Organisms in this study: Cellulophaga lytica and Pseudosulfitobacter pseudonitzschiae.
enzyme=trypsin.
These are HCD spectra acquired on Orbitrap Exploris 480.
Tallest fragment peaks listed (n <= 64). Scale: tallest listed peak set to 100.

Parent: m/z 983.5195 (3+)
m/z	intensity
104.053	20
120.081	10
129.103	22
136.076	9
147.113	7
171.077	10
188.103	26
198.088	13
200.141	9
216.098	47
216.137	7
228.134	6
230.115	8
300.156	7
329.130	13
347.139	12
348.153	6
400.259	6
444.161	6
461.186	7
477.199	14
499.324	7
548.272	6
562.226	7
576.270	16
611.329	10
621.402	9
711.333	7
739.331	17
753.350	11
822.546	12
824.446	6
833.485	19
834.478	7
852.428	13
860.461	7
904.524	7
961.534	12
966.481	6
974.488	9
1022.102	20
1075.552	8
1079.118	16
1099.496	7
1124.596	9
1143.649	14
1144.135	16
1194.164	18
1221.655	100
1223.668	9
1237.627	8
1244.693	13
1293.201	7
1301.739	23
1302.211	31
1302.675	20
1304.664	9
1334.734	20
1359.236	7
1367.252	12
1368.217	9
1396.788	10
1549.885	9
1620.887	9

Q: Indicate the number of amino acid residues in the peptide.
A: It has 27 residues.

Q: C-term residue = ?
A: Lysine, i.e. K.

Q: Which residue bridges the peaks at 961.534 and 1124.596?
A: It works out to 163.062, which fits tyrosine (Y) (residue mass 163.063).

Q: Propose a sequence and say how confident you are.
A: NTMNTTENPLLVASKLPYGAPDFTLIK
Confidence in the match: 0.99
Could also be: none in contention

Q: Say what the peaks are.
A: imm(M) (104.053); imm(F) (120.081); y1-H2O (129.103); imm(Y) (136.076); y1 (147.113); a2 (188.103); b2-H2O (198.088); b2 (216.098); SK internal (216.137); b3-H2O (329.130); b3 (347.139); ASKL internal (400.259); b4-NH3 (444.161); b4 (461.186); b5 (562.226); y11++ (611.329); y5 (621.402); y7 (833.485); y8 (904.524); y9 (961.534); y19++ (1022.102); y20++ (1079.118); y10 (1124.596); y21++ (1143.649); y22++ (1194.164); y11 (1221.655); y23++ (1244.693); y24-NH3++ (1293.201); y12 (1334.734); y25++ (1367.252); y14 (1549.885); y15 (1620.887)

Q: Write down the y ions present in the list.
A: y1, y5, y7, y8, y9, y10, y11, y12, y14, y15, y19, y20, y21, y22, y23 and y25.

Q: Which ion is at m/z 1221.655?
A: Assignment for m/z 1221.655: y11, i.e. the last 11 residues (PYGAPDFTLIK), charge 1+.